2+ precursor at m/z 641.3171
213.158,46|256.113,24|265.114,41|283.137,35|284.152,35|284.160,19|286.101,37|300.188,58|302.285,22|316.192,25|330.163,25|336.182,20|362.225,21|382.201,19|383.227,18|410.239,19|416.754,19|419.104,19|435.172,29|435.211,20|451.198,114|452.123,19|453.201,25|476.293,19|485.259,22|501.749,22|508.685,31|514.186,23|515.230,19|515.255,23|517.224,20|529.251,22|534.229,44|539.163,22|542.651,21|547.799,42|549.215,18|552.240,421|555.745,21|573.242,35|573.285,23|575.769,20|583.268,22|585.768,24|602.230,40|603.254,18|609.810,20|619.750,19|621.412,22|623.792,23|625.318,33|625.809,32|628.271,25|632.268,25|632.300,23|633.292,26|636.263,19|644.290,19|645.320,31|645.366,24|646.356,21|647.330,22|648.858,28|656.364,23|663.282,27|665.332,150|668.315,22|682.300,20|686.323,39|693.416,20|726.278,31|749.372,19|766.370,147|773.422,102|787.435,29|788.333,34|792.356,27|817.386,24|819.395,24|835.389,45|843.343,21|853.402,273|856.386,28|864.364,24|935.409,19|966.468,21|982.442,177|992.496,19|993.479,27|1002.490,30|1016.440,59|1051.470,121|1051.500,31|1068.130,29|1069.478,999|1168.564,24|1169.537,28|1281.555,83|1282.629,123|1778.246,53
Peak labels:
451.20 y4
552.24 y5 +T
665.33 y6 +I
766.37 y7 +T
853.40 y8 +S
982.44 y9 +E
1069.48 y10 +S
1168.56 y11 +V
213.16 b2 +IV
300.19 b3 +S
534.23 y5-H2O
835.39 y8-H2O
1051.47 y10-H2O
575.77 y11-H2O²⁺
632.30 parent-H2O²⁺
Peptide candidates:
  IVSESTITC(cam)GSK (prob. 0.99)
Mass error: -6.7 ppm; Intensity explained: 53%; Cleavages seen: 8 of 11; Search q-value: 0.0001; Source protein: SUEL-type lectin domain-containing protein (LOC116040851, A0A8C9X691)

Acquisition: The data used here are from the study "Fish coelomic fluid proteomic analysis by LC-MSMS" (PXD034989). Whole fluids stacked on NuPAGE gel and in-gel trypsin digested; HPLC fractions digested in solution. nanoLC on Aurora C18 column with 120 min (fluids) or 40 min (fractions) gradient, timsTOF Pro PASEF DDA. Cleavage enzyme: trypsin. MS/MS acquired on timsTOF Pro.